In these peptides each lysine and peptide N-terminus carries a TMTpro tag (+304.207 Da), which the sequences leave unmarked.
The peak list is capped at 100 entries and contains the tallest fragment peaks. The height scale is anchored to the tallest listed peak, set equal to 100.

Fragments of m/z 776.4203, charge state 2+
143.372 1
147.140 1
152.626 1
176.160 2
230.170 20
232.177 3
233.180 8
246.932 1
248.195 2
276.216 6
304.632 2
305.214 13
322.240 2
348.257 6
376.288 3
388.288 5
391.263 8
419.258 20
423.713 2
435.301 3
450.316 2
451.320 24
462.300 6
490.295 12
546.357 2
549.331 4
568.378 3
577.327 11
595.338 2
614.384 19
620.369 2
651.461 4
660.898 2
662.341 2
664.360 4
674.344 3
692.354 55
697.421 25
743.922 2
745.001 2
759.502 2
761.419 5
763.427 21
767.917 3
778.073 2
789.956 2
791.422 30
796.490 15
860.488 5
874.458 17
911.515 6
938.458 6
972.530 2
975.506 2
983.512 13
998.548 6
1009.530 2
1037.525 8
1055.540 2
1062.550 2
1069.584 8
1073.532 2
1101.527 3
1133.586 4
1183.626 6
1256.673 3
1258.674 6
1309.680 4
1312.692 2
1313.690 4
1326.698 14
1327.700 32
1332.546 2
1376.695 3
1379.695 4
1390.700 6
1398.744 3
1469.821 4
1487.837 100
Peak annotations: {"y1 +K": 451.32, "y2 +Y": 614.38, "y3 +M(ox)": 761.42, "y4 +V": 860.49, "y5 +D": 975.51, "y6 +S": 1062.55, "y7 +A": 1133.59, "b1 +N": 419.26, "b2 +A": 490.30, "b3 +S": 577.33, "b4 +D": 692.35, "b5 +V": 791.42, "b6 +M(ox)": 938.46, "b7 +Y": 1101.53, "y3-64": 697.42, "y4-64": 796.49, "y5-64": 911.52, "y6-64": 998.55, "y7-64": 1069.58, "b4-18": 674.34, "b6-64": 874.46, "b7-64": 1037.53, "a1": 391.26, "a2": 462.30, "a3": 549.33, "a4": 664.36, "a5": 763.43, "a7": 1073.53, "cleaved tag": 305.21}
Candidate: NASDVM(ox)YK (secure, 99%)
Mods: oxidation on M6; Chemical formula: C55[13C]14H112N12[15N]4O21S; Calculated monoisotopic mass: 1550.8260 Da; Precursor mass error: +0.0 ppm; Matched intensity: 53%; Backbone bonds with an ion: 7 of 7; Organism: Mus musculus

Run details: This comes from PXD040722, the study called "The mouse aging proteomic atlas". Sample source (organism): Mus musculus. Sample details: strain: C57BL/6J; genotype: wild type; mixed in run: ages 6, 15, 24 and 30 months. Protein digestion was performed with trypsin. These spectra were measured on Orbitrap Fusion Lumos.